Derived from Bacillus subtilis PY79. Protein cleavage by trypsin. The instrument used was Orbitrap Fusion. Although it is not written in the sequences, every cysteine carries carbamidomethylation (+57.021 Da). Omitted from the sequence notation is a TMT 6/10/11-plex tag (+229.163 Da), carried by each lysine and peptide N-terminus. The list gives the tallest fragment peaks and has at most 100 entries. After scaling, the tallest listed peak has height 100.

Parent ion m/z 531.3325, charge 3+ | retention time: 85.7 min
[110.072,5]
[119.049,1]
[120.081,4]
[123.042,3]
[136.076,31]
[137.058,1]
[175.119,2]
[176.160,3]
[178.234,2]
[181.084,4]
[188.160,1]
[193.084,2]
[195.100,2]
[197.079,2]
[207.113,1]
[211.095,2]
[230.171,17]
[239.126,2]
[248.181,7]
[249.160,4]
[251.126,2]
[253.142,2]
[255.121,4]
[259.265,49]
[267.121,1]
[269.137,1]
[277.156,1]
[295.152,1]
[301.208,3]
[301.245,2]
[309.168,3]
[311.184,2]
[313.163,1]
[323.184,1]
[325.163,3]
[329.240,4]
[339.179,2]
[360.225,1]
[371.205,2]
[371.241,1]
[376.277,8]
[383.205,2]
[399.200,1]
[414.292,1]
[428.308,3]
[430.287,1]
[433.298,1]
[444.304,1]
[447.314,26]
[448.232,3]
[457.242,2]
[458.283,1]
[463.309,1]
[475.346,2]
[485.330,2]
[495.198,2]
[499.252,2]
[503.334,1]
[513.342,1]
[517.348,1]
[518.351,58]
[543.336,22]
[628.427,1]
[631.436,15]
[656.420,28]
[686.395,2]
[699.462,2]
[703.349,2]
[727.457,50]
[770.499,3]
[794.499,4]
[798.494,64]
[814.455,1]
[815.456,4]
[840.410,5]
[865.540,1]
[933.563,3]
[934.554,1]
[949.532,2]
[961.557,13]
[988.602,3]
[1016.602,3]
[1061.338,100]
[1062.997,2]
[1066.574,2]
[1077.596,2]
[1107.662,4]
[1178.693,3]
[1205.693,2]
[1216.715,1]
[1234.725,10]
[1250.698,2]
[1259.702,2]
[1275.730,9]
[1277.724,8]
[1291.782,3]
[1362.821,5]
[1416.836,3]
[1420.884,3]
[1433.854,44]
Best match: EMNKLAAK (very low, 20%); else ALAPILGEISK with a sodium ion in place of a proton (+21.982 Da); the site is not settled (very low, 10%)
More than one sequence is compatible with the scan.
Observed mass: 1590.976 Da
Assigned peaks for the leading candidate: {"230.171": "intact tag", "376.277": "y1", "430.287": "y2-NH3", "447.314": "y2", "518.351": "y3", "631.436": "y4", "933.563": "a4", "961.557": "b4", "1216.715": "b7"}